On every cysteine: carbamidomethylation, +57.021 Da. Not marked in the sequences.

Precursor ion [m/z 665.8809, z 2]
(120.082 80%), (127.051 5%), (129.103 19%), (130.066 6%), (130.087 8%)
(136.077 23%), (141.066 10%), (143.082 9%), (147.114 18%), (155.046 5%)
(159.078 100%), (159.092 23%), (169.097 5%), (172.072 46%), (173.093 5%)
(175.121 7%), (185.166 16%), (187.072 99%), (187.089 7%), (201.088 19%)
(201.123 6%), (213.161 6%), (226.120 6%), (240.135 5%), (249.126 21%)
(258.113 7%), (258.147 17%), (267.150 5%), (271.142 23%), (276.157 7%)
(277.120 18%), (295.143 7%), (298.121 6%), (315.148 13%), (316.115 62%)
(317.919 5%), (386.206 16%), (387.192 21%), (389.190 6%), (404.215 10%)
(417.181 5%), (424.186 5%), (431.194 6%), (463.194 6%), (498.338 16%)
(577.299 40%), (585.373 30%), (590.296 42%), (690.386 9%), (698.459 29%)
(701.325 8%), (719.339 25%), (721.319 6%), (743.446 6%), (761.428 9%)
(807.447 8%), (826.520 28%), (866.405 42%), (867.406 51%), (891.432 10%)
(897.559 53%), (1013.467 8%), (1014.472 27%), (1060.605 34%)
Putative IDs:
1) GNVYAQLSPILR - near certain, 99%
Elemental formula: C60H99N17O17
Theoretical neutral mass: 1329.7405 Da
Matched intensity: 23%
Bond coverage: 8 of 11
Observed mass: 1329.747 Da
Fragment ions:
(120.082 80%) none, (127.051 5%) none, (129.103 19%) none, (130.066 6%) none, (130.087 8%) none
(136.077 23%) imm. Y, (141.066 10%) none, (143.082 9%) none, (147.114 18%) none, (155.046 5%) b_2-NH3
(159.078 100%) none, (159.092 23%) none, (169.097 5%) none, (172.072 46%) b_2, (173.093 5%) none
(175.121 7%) y_1, (185.166 16%) none, (187.072 99%) none, (187.089 7%) none, (201.088 19%) none
(201.123 6%) none, (213.161 6%) none, (226.120 6%) none, (240.135 5%) none, (249.126 21%) none
(258.113 7%) none, (258.147 17%) none, (267.150 5%) none, (271.142 23%) b_3, (276.157 7%) none
(277.120 18%) none, (295.143 7%) none, (298.121 6%) none, (315.148 13%) none, (316.115 62%) none
(317.919 5%) none, (386.206 16%) none, (387.192 21%) none, (389.190 6%) none, (404.215 10%) none
(417.181 5%) b_4-NH3, (424.186 5%) none, (431.194 6%) none, (463.194 6%) none, (498.338 16%) y_4
(577.299 40%) none, (585.373 30%) y_5, (590.296 42%) none, (690.386 9%) none, (698.459 29%) y_6
(701.325 8%) none, (719.339 25%) none, (721.319 6%) none, (743.446 6%) none, (761.428 9%) none
(807.447 8%) none, (826.520 28%) y_7, (866.405 42%) none, (867.406 51%) none, (891.432 10%) none
(897.559 53%) y_8, (1013.467 8%) none, (1014.472 27%) none, (1060.605 34%) y_9

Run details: The sample originates from Arabidopsis thaliana. The sample: strain: Col-0; genotype: wild type; material: seedlings (cotyledons); treatment: lincomycin; time: 6 days after sowing; extract: soluble protein fraction. Protein digestion was performed with trypsin. The instrument used was Q Exactive.